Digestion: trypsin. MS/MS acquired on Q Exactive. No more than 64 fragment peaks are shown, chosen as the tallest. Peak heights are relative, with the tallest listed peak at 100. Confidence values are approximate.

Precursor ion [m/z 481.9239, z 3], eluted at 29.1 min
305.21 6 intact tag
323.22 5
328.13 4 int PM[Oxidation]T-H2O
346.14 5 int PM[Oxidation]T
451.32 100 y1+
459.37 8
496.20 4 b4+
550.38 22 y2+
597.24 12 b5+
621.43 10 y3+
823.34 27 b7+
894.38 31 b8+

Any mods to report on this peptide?
Yes. Reportable: oxidation on M4 and a TMTpro tag on K10.

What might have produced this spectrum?
NHPM[Oxidation]TPEAVK[TMTpro]
Certainty: probable
Close rivals: NH[Oxidation]PMTPEAVK[TMTpro], outside chance

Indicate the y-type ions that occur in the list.
y1, y2 and y3.